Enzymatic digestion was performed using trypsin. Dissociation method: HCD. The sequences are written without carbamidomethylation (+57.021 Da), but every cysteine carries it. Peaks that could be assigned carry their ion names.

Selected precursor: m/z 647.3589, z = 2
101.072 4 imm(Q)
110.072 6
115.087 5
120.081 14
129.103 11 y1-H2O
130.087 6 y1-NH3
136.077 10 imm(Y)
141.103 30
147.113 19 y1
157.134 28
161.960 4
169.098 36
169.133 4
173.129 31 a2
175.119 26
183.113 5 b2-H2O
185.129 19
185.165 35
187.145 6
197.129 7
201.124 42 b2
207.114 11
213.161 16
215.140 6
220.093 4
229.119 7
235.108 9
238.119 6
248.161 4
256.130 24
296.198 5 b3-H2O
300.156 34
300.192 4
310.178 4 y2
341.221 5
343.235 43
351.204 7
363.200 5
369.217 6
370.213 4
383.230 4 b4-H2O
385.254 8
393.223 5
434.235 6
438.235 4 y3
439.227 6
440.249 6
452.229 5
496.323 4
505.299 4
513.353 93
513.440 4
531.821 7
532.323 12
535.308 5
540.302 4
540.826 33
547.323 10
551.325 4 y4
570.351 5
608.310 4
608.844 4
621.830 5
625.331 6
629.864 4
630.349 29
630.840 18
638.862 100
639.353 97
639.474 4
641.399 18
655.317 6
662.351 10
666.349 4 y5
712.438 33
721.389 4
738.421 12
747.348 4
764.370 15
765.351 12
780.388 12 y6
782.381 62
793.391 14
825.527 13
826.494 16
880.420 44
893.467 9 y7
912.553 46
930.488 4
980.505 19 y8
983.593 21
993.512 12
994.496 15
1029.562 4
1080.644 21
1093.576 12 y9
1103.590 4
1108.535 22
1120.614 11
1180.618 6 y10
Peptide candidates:
  LSLSINDIQYK - 90%
Modified residues: none | Elemental formula: C58H96N14O19 | Monoisotopic mass: 1292.6976 Da | Matched intensity: 14% | Cleavages seen: 10 of 10